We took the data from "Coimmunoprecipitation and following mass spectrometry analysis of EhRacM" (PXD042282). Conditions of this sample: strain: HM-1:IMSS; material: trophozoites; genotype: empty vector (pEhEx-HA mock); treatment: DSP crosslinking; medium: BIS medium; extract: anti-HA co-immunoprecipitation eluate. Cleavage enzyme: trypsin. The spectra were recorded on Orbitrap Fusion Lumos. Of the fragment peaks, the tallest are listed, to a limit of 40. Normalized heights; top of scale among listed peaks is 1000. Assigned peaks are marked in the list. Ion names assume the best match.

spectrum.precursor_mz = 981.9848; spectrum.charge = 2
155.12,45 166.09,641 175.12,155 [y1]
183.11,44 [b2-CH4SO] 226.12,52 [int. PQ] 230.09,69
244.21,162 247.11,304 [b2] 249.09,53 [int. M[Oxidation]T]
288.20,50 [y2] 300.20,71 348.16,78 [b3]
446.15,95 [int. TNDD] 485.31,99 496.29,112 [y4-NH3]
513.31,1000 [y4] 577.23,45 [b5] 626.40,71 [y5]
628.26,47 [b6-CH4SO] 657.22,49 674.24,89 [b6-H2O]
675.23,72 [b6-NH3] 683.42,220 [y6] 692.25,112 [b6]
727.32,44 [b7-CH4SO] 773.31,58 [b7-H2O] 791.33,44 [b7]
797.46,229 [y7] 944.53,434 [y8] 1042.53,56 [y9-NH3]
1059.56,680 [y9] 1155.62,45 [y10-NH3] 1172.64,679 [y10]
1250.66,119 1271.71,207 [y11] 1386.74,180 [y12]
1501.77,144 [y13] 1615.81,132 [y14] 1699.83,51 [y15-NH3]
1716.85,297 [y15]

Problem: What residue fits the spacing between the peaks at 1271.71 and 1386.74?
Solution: Subtraction gives 115.03, which matches the residue mass of aspartate (D) (115.03).

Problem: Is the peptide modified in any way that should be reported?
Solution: Yes; oxidation on M2.

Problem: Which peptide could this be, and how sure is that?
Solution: VM[Oxidation]TNDDVIDFNGLPQLR (99%)

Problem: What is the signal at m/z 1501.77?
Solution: For m/z 1501.77, the assignment is y13: the last 13 residues (DDVIDFNGLPQLR), charge 1+.

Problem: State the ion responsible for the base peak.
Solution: Peak at m/z 513.31, assigned y4: the last 4 residues (PQLR), charge 1+.